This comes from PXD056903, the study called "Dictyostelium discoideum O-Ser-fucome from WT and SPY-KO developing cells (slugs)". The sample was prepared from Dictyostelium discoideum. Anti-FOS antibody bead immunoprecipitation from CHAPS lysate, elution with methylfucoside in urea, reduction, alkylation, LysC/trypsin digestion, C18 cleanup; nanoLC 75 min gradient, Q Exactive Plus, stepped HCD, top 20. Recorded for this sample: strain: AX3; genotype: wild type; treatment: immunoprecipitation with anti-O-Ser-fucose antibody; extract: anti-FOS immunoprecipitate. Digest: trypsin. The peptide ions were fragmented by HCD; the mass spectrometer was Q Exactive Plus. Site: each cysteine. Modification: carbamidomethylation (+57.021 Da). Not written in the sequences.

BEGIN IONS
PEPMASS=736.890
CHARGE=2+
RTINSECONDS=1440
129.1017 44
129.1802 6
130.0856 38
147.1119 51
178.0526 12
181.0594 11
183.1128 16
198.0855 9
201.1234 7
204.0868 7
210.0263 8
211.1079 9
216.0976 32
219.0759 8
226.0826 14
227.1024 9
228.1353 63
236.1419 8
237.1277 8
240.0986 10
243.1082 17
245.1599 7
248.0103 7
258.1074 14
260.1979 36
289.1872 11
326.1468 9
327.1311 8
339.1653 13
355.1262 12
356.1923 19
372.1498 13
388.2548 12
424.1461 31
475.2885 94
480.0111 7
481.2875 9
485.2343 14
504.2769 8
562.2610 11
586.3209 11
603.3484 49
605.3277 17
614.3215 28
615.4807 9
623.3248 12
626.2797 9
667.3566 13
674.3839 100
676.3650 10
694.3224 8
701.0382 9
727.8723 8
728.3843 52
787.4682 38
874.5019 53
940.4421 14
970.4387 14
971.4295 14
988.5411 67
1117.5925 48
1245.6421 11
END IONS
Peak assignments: y6 at 674.3839; y4 at 475.2885; y9 at 988.5411; b2 at 228.1353; y8 at 874.5019; parent-NH3++ at 728.3843; y1 at 147.1119; y5 at 603.3484; y10 at 1117.5925; y1-H2O at 129.1017; y7 at 787.4682; y1-NH3 at 130.0856; y2 at 260.1979; int(QS) at 216.0976; y11-H2O++ at 614.3215; b3 at 356.1923; int(NQ) at 243.1082; int(SL-H2O) at 183.1128; b4 at 485.2343; int(QE) at 258.1074; b3-NH3 at 339.1653; int(NQE) at 372.1498; y3 at 388.2548; y11++ at 623.3248; y11 at 1245.6421; y5-NH3 at 586.3209; int(QE-H2O) at 240.0986; int(QS-H2O) at 198.0855; b2-NH3 at 211.1079; parent-H2O++ at 727.8723; int(SL) at 201.1234
Best candidate: LNQENSLAQSQLK
Confidence: 0.99
Mods: none
Monoisotopic mass: 1471.7631 Da
Bond coverage: 11 of 12
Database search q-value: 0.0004
From protein: Lamin-like protein (lmnB, Q54HI5)
Residues: 235-247
Protein's organism: Dictyostelium discoideum
Residues the ladder does not order: L1-N2